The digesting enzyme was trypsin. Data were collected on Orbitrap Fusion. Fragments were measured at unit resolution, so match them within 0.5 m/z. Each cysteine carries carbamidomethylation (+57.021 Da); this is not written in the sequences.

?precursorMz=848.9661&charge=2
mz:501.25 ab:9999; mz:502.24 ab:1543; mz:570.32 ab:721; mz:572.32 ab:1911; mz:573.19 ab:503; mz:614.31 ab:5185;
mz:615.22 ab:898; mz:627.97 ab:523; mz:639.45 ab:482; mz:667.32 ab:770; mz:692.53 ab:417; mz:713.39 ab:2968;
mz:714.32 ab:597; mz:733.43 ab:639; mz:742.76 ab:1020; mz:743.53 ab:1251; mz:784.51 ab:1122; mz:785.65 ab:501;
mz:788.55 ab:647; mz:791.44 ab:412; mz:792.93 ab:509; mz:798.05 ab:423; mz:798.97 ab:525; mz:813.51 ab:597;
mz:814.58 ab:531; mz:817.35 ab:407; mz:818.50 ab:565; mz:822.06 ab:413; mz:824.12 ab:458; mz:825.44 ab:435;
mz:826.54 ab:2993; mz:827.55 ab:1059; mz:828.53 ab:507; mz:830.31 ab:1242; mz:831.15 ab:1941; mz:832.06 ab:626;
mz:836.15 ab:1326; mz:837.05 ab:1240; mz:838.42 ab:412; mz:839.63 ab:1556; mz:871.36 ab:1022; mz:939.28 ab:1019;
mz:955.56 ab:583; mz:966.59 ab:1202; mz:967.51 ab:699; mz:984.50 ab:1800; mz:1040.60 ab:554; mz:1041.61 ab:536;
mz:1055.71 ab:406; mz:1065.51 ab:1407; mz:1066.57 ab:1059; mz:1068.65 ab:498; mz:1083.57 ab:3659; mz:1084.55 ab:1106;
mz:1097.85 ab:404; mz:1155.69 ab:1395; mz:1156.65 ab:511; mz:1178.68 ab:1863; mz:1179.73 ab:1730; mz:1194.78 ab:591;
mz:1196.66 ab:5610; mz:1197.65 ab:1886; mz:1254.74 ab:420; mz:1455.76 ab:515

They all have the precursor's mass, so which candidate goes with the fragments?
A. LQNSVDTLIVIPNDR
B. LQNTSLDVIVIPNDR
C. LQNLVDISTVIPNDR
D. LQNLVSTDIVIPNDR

Answer: A

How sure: 99%
Fragment ions: 501.25 is y4 | 614.31 is y5 | 713.39 is y6 | 826.54 is y7 | 1040.60 is y9 | 1155.69 is y10 | 1254.74 is y11 | 627.97 is y11(2+) | 1455.76 is y13 | 871.36 is b8 | 984.50 is b9 | 1083.57 is b10 | 1196.66 is b11 | 966.59 is b9-H2O | 1065.51 is b10-H2O | 1178.68 is b11-H2O | 502.24 is y4 isotope | 615.22 is y5 isotope | 714.32 is y6 isotope | 827.55 is y7 isotope | 1084.55 is b10 isotope | 1156.65 is y10 isotope | 1179.73 is b11-H2O isotope | 1197.65 is b11 isotope